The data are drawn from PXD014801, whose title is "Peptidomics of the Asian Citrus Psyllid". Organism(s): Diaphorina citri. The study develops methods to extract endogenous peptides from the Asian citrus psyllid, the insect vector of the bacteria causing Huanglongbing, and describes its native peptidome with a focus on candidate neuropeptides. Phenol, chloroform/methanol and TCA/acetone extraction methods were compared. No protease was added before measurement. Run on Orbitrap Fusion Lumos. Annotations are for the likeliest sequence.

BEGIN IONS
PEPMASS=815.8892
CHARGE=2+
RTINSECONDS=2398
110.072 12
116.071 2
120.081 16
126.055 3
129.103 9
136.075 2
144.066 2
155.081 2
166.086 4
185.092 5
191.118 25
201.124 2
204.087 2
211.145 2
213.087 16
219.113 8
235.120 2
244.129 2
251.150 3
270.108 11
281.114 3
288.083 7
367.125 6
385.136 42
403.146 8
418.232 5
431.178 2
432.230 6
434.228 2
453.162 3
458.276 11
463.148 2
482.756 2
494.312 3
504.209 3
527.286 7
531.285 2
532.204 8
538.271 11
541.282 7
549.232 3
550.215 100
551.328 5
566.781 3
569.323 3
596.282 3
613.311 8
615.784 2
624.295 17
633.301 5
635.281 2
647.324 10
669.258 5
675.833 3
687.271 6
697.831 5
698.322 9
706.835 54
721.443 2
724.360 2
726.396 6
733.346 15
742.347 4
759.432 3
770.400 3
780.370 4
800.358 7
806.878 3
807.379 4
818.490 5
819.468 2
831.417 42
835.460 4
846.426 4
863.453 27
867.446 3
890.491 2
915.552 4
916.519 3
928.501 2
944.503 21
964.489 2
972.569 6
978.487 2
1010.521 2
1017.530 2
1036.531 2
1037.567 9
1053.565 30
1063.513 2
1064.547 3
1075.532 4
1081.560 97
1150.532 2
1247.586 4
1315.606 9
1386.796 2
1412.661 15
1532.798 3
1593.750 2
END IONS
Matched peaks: 166.086 is y1, 281.114 is y2, 453.162 is y4, 550.215 is y5, 687.271 is y6, 800.358 is y7, 1315.606 is y11, 1412.661 is y12, 706.835 is y12 2+, 780.370 is y13 2+, 219.113 is b2, 569.323 is b5, 831.417 is b7, 944.503 is b8, 1081.560 is b9, 541.282 is b9 2+, 647.324 is b11 2+, 675.833 is b12 2+, 733.346 is b13 2+, 532.204 is y5-H2O, 669.258 is y6-H2O, 697.831 is y12-H2O 2+, 698.322 is y12-NH3 2+, 191.118 is a2, 1053.565 is a9, 806.878 is prec-H2O 2+, 807.379 is prec-NH3 2+, 185.092 is int. PD-CO, 213.087 is int. PD, 235.120 is int. HP, 251.150 is int. LH, 270.108 is int. PDG, 288.083 is int. DGD, 385.136 is int. PDGD, 613.311 is int. PPRFD, 726.396 is int. PPRFDL, 110.072 is immonium H, 120.081 is immonium F
Sequences that fit:
1) AFPPRFDLHPDGDF | near certain
PTMs: none
Chemical formula: C77H103N19O21
Mass error: +3.8 ppm
Backbone bonds with an ion: 11 of 13
From protein: Myosin heavy chain, muscle-like (LOC103512418, A0A3Q0IZQ4)
Position in protein: 1215-1228
Neutral mass: 1629.764 Da